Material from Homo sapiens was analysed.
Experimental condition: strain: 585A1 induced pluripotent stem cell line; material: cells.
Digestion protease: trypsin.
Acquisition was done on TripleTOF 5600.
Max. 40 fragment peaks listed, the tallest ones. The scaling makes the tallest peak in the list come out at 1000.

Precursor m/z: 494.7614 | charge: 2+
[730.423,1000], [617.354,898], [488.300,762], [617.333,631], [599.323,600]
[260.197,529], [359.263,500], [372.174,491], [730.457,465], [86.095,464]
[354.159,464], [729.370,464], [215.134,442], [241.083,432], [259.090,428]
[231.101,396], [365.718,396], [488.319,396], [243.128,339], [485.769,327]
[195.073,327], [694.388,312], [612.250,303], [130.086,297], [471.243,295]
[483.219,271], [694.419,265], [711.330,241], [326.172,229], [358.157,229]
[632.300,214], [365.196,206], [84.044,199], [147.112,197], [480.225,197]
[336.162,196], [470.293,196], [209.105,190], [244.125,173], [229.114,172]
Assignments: 147.112 (y1); 260.197 (y2); 359.263 (y3); 488.300 (y4); 730.423 (y6); 365.718 (y6++); 259.090 (b2); 372.174 (b3); 130.086 (y1-NH3); 470.293 (y4-H2O); 241.083 (b2-H2O); 354.159 (b3-H2O); 612.250 (b5-H2O); 358.157 (int EEV); 471.243 (int LEEV); 84.044 (imm(E-H2O)); 86.095 (imm(L/I))
ID: EELEEVIK
Chance of being right: 99%
Modifications: none
Elemental formula: C43H73N9O17
Precursor error: -4.2 ppm
Intensity explained: 47%
Cleavages seen: 6 of 7
Species: Homo sapiens
Measured neutral mass: 987.508 Da
Order taken from the database: none